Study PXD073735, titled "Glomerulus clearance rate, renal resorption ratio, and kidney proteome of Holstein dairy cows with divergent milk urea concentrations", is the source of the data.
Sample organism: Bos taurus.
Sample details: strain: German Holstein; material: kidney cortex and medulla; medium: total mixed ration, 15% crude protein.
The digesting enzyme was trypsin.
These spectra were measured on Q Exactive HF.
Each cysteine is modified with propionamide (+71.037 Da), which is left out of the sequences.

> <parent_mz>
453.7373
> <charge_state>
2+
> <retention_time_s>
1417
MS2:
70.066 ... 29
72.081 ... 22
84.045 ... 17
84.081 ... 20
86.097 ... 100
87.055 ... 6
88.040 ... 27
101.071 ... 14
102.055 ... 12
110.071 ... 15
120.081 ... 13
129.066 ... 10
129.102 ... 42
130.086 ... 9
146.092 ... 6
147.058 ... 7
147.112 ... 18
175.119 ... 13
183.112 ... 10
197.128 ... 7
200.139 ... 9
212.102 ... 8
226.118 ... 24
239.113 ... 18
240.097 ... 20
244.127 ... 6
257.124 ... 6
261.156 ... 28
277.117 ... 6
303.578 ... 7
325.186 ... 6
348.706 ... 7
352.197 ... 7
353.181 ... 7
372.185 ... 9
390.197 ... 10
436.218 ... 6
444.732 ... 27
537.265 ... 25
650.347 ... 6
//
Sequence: QQIFENK (99%)
Backbone bonds with an ion: 5 of 6 | Observed mass: 905.460 Da | Order not fixed by the main ion series: none
Identified fragments:
  84.05 immonium E-H2O
  84.08 immonium K-NH3
  86.10 immonium L/I
  87.06 immonium N
  101.07 a_1
  102.06 immonium E
  120.08 immonium F
  129.10 y_1-H2O
  130.09 y_1-NH3
  147.11 y_1
  239.11 b_2-H2O
  240.10 b_2-NH3
  244.13 y_2-NH3
  257.12 b_2
  261.16 y_2
  277.12 internal-FE
  352.20 b_3-H2O
  353.18 b_3-NH3
  372.19 y_3-H2O
  390.20 y_3
  444.73 parent-H2O++
  537.27 y_4
  650.35 y_5